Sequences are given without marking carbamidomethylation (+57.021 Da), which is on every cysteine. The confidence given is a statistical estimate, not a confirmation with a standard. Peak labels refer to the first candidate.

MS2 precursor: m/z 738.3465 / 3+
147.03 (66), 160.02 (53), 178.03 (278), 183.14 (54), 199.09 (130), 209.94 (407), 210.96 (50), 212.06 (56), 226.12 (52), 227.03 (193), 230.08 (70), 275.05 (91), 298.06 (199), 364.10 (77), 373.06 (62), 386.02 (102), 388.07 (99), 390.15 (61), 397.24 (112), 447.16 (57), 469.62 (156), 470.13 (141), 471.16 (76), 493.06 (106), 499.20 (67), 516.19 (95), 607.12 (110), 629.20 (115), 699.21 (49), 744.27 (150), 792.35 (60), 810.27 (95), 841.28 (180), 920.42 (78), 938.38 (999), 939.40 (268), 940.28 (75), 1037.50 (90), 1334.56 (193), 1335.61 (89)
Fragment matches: 147.03 y1 +K, 447.16 y3 +HY, 607.12 y4 +C, 744.27 y5 +H, 841.28 y6 +P, 938.38 y7 +P, 469.62 y7++, 1037.50 y8 +V, 1334.56 y11 +PEA, 920.42 y7-H2O, 183.14 b2-H2O, 629.20 b11-H2O++ or y15+++, 939.40 y7 isotope, 1335.61 y11 isotope
Likeliest peptide: VTQCNLYPEAVPPHCHYK
Confidence in the match: 90%
Runners-up: nothing close
Theoretical neutral mass: 2212.0194 Da | Explained intensity: 48% | Order not shown by the fragments: V1-Y7, P8-A10, H16-Y17

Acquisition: The enzyme used for digestion was trypsin. Fragmentation | HCD. Fragment masses are of low resolution, good to about 0.5 m/z.